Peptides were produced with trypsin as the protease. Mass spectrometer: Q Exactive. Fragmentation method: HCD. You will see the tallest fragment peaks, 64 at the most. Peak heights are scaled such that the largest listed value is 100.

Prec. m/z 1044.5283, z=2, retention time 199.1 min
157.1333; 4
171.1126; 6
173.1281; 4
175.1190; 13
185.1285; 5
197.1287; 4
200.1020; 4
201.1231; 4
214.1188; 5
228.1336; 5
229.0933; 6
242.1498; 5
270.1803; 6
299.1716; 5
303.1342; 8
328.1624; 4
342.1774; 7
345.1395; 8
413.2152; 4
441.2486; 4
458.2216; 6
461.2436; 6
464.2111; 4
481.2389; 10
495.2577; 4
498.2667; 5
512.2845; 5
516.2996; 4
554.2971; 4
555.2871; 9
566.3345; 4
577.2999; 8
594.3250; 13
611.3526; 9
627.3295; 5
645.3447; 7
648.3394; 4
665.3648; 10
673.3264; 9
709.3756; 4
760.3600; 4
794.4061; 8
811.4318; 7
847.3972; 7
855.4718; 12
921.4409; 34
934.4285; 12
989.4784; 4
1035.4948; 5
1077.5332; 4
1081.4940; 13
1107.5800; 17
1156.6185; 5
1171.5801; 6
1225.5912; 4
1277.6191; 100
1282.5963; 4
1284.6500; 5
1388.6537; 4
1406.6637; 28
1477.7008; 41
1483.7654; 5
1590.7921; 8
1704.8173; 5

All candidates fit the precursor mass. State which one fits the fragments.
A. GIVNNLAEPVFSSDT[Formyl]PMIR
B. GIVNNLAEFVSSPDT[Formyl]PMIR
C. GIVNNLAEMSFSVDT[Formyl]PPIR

GIVNNLAEPVFSSDT[Formyl]PMIR, labeled A.

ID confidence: high
Matched peaks:
- internal LA-CO, 157.1333
- b2, 171.1126
- y1, 175.1190
- internal LA, 185.1285
- internal PV, 197.1287
- internal VN, 214.1188
- internal NL, 228.1336
- internal NN, 229.0933
- b3, 270.1803
- internal NLA, 299.1716
- internal VNN, 328.1624
- internal NNL, 342.1774
- internal NNLA, 413.2152
- internal IVNN, 441.2486
- b5-NH3, 481.2389
- b5, 498.2667
- y4, 516.2996
- b6-NH3, 594.3250
- b6, 611.3526
- y5-H2O, 627.3295
- y5, 645.3447
- b7-NH3, 665.3648
- y6, 760.3600
- b8-NH3, 794.4061
- b8, 811.4318
- y7, 847.3972
- y8, 934.4285
- y9, 1081.4940
- y11, 1277.6191
- y12-H2O, 1388.6537
- y12, 1406.6637
- y13, 1477.7008
- y14, 1590.7921
- y15, 1704.8173